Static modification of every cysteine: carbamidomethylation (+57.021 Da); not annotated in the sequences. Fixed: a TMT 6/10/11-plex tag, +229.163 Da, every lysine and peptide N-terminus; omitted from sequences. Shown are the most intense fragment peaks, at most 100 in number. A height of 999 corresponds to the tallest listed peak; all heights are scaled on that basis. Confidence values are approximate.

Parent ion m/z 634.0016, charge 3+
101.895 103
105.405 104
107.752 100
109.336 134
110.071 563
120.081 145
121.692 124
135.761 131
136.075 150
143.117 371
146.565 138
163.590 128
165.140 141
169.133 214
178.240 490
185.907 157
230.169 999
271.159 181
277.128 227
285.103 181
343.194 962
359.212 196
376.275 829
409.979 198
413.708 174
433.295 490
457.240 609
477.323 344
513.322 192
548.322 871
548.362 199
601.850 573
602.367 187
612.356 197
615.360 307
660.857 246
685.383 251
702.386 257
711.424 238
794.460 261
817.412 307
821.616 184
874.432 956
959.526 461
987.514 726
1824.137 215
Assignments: {"376.275": "y1", "433.295": "y2", "548.322": "y3", "685.383": "y4", "343.194": "y4^2", "457.240": "y6^2", "359.212": "b1", "702.386": "b4", "817.412": "b5", "874.432": "b6", "987.514": "b7", "959.526": "a7", "110.071": "Imm-H", "230.169": "intact tag"}
Sequences that fit:
1. ETLEDGLPMHDGK (confidence 99%)
PTMs: only the fixed ones; Calculated mass: 1898.9814 Da; Matched intensity: 56%; Bond coverage: 9 of 12; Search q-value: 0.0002; Protein: heme oxygenase (biliverdin-producing) (HMOX2, A0ABI7WGS2); Organism: Felis catus; Observed mass: 1898.983 Da

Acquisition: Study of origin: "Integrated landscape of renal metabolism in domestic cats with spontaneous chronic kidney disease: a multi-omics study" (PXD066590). The specimen is from Felis catus. The sample: material: kidney cortex. Proteins were cut into peptides with trypsin. Note that the instrument was Orbitrap Fusion Lumos.